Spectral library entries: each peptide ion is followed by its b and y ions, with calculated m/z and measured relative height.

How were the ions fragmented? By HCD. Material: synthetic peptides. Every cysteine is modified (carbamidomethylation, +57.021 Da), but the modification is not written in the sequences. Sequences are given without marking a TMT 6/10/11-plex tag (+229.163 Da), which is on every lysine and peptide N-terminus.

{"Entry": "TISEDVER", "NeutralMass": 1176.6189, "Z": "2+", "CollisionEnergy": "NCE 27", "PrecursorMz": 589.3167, "peaks": {"175.119": [56, "y1"], "304.162": [3, "y2"], "331.218": [12, "b1"], "403.230": [100, "y3"], "444.302": [7, "b2"], "518.257": [13, "y4"], "647.299": [1, "y5"], "660.377": [8, "b4"], "775.404": [45, "b5"], "847.416": [5, "y7"], "874.472": [8, "b6"], "1003.515": [16, "b7"]}}

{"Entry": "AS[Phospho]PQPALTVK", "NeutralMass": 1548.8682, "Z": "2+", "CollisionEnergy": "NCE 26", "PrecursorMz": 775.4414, "peaks": {"301.207": [27, "b1"], "376.276": [59, "y1"], "429.287": [3, "y6++"], "468.206": [62, "b2"], "475.344": [18, "y2"], "576.392": [27, "y3"], "689.476": [13, "y4"], "693.317": [27, "b4"], "857.566": [72, "y6"], "861.407": [3, "b6"], "974.491": [4, "b7"], "985.624": [4, "y7"], "1082.677": [100, "y8"]}}

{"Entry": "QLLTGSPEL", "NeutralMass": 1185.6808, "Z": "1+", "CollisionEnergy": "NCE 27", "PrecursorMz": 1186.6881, "peaks": {"358.197": [5, "y3"], "358.229": [25, "b1"], "445.229": [2, "y4"], "471.313": [44, "b2"], "584.397": [65, "b3"], "603.298": [3, "y6"], "685.445": [41, "b4"], "716.383": [2, "y7"], "742.466": [27, "b5"], "829.498": [100, "b6"], "1055.593": [6, "b8"]}}

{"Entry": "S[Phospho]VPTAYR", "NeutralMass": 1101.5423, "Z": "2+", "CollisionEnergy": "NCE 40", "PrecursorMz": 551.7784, "peaks": {"175.119": [100, "y1"], "304.164": [6, "y5++"], "338.182": [10, "y2"], "397.169": [31, "b1"], "409.219": [8, "y3"], "496.237": [7, "b2"], "510.267": [6, "y4"], "607.320": [53, "y5"], "694.337": [2, "b4"], "706.388": [20, "y6"], "765.375": [4, "b5"], "928.438": [1, "b6"]}}

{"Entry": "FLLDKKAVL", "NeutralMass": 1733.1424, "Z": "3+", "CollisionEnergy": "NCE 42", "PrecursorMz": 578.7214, "peaks": {"132.102": [2, "y1"], "231.170": [18, "y2"], "377.239": [89, "b1"], "490.323": [55, "b2"], "508.865": [100, "y5++"], "538.349": [12, "b5++"], "566.379": [14, "y6++"], "603.407": [28, "b3"], "622.921": [23, "y7++"], "659.465": [24, "y4"], "679.463": [29, "y8++"], "718.434": [80, "b4"], "1131.750": [6, "y6"]}}

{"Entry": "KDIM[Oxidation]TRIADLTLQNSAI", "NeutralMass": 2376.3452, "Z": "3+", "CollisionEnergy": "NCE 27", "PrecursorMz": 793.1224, "peaks": {"203.139": [30, "y2"], "351.731": [20, "b2++"], "759.939": [40, "b9++"], "816.481": [20, "b10++"], "867.005": [50, "b11++"], "923.547": [100, "b12++"], "987.577": [100, "b13++"], "1044.598": [40, "b14++"], "1088.114": [20, "b15++"], "1123.633": [20, "b16++"]}}

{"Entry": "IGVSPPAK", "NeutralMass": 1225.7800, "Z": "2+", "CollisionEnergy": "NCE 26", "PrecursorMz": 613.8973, "peaks": {"321.213": [4, "y4++"], "343.254": [42, "b1"], "364.729": [2, "y5++"], "376.276": [11, "y1"], "400.276": [13, "b2"], "447.313": [2, "y2"], "499.344": [55, "b3"], "544.366": [11, "y3"], "586.376": [85, "b4"], "641.418": [100, "y4"], "728.450": [64, "y5"], "827.519": [8, "y6"], "851.519": [5, "b7"], "884.540": [48, "y7"]}}

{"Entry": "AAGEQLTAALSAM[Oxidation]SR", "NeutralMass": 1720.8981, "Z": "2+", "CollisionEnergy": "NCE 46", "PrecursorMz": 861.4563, "peaks": {"175.119": [100, "y1"], "262.151": [43, "y2"], "301.207": [98, "b1"], "372.244": [47, "b2"], "429.266": [37, "b3"], "558.308": [63, "b4"], "686.367": [67, "b5"], "799.451": [19, "b6"], "900.499": [13, "b7"], "971.536": [11, "b8"], "1042.573": [10, "b9"], "1155.657": [1, "b10"]}}

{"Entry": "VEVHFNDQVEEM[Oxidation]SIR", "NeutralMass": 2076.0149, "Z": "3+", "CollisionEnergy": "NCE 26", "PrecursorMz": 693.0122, "peaks": {"175.119": [15, "y1"], "288.203": [4, "y2"], "329.239": [3, "b1"], "347.708": [100, "b4++"], "375.235": [7, "y3"], "421.242": [37, "b5++"], "458.281": [43, "b2"], "478.264": [50, "b6++"], "504.245": [2, "y8++"], "522.270": [10, "y4"], "535.777": [90, "b7++"], "557.350": [56, "b3"], "599.806": [76, "b8++"], "618.780": [1, "y10++"], "649.341": [45, "b9++"], "651.313": [19, "y5"], "692.314": [9, "y11++"], "713.862": [20, "b10++"], "760.844": [5, "y12++"], "778.383": [16, "b11++"], "780.356": [53, "y6"], "810.378": [14, "y13++"], "841.477": [8, "b5"], "851.901": [4, "b12++"], "879.424": [32, "y7"], "895.417": [3, "b13++"], "951.959": [1, "b14++"], "955.520": [2, "b6"], "1007.483": [21, "y8"], "1070.547": [3, "b7"], "1122.510": [18, "y9"], "1198.605": [1, "b8"], "1236.552": [23, "y10"], "1297.674": [1, "b9"], "1383.621": [9, "y11"]}}

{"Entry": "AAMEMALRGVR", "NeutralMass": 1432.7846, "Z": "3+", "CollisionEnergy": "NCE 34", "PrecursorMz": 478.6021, "peaks": {"175.119": [56, "y1"], "244.159": [2, "y4++"], "274.187": [2, "y2"], "300.701": [5, "y5++"], "301.207": [10, "b1"], "331.209": [23, "y3"], "336.219": [5, "y6++"], "372.244": [34, "b2"], "401.739": [100, "y7++"], "466.261": [2, "y8++"], "487.310": [2, "y4"], "503.285": [41, "b3"], "531.781": [6, "y9++"], "552.299": [11, "b8++"], "567.300": [22, "y10++"], "580.810": [14, "b9++"], "630.344": [24, "b10++"], "632.328": [84, "b4"], "671.431": [2, "y6"], "763.368": [15, "b5"], "802.472": [1, "y7"], "834.405": [10, "b6"], "931.514": [1, "y8"]}}